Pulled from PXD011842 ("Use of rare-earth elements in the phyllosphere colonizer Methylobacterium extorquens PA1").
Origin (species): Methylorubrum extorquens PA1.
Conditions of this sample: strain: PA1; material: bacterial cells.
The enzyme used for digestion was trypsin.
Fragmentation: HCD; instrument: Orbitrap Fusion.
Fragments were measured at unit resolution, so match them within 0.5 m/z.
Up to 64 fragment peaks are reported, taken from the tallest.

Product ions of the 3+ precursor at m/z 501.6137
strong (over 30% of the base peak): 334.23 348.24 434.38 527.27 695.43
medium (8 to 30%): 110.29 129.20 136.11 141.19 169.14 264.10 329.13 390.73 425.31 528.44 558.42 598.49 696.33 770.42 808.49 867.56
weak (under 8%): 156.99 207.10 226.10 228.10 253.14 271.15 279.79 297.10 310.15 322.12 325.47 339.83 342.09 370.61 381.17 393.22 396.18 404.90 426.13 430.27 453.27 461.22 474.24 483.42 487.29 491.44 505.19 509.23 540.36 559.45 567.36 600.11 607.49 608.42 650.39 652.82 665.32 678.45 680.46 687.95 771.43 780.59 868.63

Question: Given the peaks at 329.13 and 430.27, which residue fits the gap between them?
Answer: For a gap of 101.14, the match is threonine (T), with residue mass 101.05.

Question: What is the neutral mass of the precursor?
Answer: 1501.819 Da [(m/z − 1.00728) × 3].

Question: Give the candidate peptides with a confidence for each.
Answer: KC(cam)LVGHLPAPTPGR, very high, 99%

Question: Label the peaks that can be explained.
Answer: 695.43 y7+ or b6+, 348.24 y7++ or b6++, 527.27 y5+, 808.49 y8+ or b7+, 558.42 b5+, 598.49 y6+, 136.11 b2-H2O++, 110.29 Imm-H, 528.44 y5+ isotope, 329.13 y3+, 430.27 y4+, 540.36 b5-H2O+, 559.45 b5+ isotope, 687.95 y13++, 271.15 b2-H2O+

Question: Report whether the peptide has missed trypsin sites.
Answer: n = 1; after K1.

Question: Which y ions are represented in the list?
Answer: y3, y4, y5, y6 and y13.

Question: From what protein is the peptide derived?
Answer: Glycerate kinase (KEC54_15440, A0AAX3WA75), residues 33 to 46; number of other genes with the same peptide: 1.

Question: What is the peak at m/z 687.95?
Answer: The ion observed at m/z 687.95 is y13++. It represents the last 13 residues (CLVGHLPAPTPGR), charge 2+.